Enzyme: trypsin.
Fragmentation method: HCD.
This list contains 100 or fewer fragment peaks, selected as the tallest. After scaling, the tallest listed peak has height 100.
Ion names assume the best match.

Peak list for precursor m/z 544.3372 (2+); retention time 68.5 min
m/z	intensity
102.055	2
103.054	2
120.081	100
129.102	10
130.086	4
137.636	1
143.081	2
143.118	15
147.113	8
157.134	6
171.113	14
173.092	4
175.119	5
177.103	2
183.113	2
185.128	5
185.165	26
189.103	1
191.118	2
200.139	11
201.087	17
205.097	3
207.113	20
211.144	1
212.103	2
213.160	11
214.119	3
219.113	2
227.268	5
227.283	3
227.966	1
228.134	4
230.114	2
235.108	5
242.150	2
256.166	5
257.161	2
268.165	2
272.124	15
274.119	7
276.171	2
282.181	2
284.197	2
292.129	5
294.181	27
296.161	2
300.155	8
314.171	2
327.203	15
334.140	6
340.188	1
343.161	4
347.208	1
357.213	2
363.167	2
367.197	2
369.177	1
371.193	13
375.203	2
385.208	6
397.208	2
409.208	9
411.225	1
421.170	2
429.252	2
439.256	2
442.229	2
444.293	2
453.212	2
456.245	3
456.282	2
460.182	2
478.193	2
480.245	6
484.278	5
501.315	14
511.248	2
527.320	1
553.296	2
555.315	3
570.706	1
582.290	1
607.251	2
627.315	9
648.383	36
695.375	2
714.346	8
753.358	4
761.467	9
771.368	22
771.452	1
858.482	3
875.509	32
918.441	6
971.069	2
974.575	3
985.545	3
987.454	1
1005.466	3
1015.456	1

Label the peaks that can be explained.
175.119: y1 | 444.293: y4 | 501.315: y5 | 648.383: y6 | 761.467: y7 | 875.509: y8 | 974.575: y9 | 213.160: b2 | 327.203: b3 | 257.161: y2-NH3 | 858.482: y8-NH3 | 185.165: a2 | 143.118: int(GI-CO) | 171.113: int(GI) | 177.103: int(FG-CO) | 200.139: int(NI-CO) | 205.097: int(FG) | 214.119: int(VN) | 228.134: int(NI) | 375.203: int(NIF) | 120.081: immonium F

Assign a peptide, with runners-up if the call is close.
LVNIFGGIVR - very high, 99%

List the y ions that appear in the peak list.
y1, y4, y5, y6, y7, y8 and y9.

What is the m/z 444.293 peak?
m/z 444.293 is y4: the last 4 residues (GIVR), charge 1+.

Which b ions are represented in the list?
b2 and b3.

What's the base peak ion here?
m/z 120.081 is labelled immonium F, which refers to the immonium ion of phenylalanine.